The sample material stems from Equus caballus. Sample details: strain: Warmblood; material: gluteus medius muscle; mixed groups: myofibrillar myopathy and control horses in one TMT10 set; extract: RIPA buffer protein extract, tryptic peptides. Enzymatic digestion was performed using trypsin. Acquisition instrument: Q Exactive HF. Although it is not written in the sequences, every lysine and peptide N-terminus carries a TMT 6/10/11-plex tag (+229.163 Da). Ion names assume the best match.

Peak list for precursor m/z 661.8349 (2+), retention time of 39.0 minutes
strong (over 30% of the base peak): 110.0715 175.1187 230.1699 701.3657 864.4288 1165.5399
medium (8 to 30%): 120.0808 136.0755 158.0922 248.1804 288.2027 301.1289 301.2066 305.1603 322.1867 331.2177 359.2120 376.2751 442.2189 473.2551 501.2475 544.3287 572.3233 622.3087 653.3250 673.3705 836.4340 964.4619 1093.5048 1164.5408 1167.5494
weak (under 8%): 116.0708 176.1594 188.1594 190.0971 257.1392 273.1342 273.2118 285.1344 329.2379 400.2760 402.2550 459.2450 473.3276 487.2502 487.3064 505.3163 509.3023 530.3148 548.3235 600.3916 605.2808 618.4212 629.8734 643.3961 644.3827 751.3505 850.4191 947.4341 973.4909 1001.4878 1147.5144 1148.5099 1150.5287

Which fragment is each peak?
m/z 175.1187: y1
m/z 322.1867: y2
m/z 459.2450: y3
m/z 622.3087: y4
m/z 751.3505: y5
m/z 850.4191: y6
m/z 964.4619: y7
m/z 359.2120: b1
m/z 473.2551: b2
m/z 572.3233: b3
m/z 701.3657: b4
m/z 864.4288: b5
m/z 1001.4878: b6
m/z 501.2475: b6^2
m/z 158.0922: y1-17
m/z 305.1603: y2-17
m/z 442.2189: y3-17
m/z 605.2808: y4-17
m/z 947.4341: y7-17
m/z 331.2177: a1
m/z 544.3287: a3
m/z 673.3705: a4
m/z 836.4340: a5
m/z 973.4909: a6
m/z 653.3250: parent-17^2
m/z 257.1392: int. HF-28
m/z 273.1342: int. YH-28
m/z 285.1344: int. HF
m/z 301.1289: int. YH
m/z 110.0715: imm H
m/z 120.0808: imm F
m/z 136.0755: imm Y
m/z 230.1699: intact tag

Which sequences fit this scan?
#1 ENVEYHFR - 99%